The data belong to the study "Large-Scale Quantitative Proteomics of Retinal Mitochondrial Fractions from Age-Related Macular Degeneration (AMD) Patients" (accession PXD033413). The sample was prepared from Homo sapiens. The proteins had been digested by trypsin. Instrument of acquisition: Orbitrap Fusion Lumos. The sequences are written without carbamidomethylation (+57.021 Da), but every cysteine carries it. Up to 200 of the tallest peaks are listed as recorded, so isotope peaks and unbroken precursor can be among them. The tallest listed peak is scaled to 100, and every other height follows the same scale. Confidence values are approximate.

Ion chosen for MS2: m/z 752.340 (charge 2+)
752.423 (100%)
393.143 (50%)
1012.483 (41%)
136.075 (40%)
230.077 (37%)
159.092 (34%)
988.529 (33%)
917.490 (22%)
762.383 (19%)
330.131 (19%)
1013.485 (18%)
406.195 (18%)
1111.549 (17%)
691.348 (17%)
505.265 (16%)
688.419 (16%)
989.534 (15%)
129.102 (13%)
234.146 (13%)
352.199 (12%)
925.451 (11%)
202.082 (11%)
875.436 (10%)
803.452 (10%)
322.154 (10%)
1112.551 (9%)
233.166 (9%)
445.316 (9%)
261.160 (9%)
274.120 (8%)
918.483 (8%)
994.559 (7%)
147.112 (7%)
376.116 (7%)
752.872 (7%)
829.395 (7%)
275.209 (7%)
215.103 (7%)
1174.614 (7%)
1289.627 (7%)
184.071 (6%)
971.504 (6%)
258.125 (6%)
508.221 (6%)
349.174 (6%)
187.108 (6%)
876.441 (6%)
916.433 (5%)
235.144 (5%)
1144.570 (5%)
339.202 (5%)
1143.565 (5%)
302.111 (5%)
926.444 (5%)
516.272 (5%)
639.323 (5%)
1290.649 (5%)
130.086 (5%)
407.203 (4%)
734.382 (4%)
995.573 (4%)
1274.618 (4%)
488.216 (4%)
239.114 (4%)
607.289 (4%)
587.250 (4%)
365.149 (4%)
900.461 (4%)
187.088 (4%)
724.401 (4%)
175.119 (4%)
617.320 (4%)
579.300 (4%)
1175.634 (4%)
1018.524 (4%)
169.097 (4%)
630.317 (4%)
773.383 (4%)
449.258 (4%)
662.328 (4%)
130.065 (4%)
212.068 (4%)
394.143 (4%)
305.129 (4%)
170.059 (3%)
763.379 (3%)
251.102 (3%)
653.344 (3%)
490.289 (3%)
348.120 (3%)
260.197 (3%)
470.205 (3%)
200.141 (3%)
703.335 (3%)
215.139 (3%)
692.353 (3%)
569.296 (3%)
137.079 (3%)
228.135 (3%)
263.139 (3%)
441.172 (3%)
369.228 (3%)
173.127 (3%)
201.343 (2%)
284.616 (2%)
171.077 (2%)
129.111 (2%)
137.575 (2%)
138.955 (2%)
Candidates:
1. NDYVSYAWVGDSK - 99%
Molecular formula: C68H94N16O23; Monoisotopic mass: 1502.6678 Da; Share of listed intensity explained: 45%; Bonds covered: 11 of 12; Observed mass: 1502.665 Da; Cleavage: one end was not made by the enzyme; Residues whose order the peaks leave open: N1-D2
What each peak is:
  393.143 b3
  1012.483 y9
  136.075 Imm-Y
  230.077 b2
  159.092 Imm-W
  762.383 y7
  1013.485 y9 M+1
  406.195 y4
  1111.549 y10
  691.348 y6
  505.265 y5
  129.102 y1-H2O
  234.146 y2
  925.451 y8
  202.082 a2
  1112.551 y10 M+1
  147.112 y1
  376.116 b3-NH3
  258.125 internal AW
  508.221 internal SYAW
  349.174 y3
  187.108 internal VS
  235.144 internal YV-CO
  130.086 y1-NH3
  1274.618 y11
  365.149 a3
  169.097 internal VS-H2O
  212.068 b2-H2O
  394.143 b3 M+1
  692.353 y6 M+1
  137.079 Imm-Y M+1
  263.139 internal YV